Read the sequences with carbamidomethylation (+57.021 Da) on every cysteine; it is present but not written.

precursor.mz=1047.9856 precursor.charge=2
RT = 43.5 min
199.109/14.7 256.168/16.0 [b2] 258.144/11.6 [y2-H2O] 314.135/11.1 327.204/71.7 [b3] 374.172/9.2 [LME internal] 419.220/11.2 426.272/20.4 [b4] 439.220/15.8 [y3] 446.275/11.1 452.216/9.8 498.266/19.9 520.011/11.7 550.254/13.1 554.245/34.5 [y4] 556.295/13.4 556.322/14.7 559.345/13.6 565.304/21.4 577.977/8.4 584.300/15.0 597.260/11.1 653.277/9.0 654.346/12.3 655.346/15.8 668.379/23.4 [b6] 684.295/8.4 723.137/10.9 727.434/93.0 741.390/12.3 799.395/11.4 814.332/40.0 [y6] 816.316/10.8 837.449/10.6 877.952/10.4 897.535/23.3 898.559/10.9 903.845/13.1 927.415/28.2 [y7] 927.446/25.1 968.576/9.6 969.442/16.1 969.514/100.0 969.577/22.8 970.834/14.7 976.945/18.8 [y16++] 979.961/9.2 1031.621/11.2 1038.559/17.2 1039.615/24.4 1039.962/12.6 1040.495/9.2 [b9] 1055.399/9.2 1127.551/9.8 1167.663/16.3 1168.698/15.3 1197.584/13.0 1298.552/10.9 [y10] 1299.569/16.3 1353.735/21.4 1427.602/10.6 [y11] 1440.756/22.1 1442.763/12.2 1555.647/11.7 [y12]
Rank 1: (+43.01)-VLAVNQENEQLMEDYEK [probable]
Elemental formula: C88H139N23O34S
Calculated monoisotopic mass: 2093.9575 Da
Bonds covered: 12 of 16
Order taken from the database: N8-E9, M12-E13, Y15-K17

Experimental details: Species of origin: Ovis aries. Enzyme: trypsin. Instrument used: timsTOF Pro.